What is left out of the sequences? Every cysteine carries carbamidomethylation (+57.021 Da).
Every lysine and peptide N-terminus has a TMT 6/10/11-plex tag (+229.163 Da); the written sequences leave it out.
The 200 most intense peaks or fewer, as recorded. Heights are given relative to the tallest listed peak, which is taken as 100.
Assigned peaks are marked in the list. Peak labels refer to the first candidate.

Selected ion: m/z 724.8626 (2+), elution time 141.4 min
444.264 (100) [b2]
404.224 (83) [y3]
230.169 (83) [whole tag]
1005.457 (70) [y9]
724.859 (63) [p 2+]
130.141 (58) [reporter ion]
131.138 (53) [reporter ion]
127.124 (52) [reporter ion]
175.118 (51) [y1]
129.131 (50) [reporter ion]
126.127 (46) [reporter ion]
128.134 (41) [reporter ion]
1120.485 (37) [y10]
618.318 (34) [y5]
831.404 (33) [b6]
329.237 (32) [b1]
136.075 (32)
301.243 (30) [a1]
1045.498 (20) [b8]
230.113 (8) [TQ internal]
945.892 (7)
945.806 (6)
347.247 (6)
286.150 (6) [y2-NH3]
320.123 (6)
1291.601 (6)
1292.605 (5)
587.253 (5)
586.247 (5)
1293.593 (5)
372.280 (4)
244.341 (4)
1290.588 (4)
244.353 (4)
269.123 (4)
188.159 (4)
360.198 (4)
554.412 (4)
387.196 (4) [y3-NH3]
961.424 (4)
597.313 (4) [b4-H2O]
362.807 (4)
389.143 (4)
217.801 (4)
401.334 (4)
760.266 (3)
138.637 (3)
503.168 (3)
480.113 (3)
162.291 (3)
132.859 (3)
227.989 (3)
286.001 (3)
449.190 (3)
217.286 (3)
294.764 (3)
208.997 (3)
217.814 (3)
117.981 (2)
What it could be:
1. VN[+0.9840]GNTDVDTQR: 99%
Modified residues: deamidation on N2
Formula: C55[13C]4H98N17[15N]O24
Monoisotopic mass: 1447.7106 Da
Error: +0.0 ppm
Backbone bonds with an ion: 5 of 10
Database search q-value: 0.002
Neutral mass: 1447.711 Da
Order not shown by the fragments: G3-D6, V7-D8, T9-Q10

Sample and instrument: Sample organism: Chlamydomonas reinhardtii. Peptides were produced with trypsin as the protease. Fragmentation | HCD.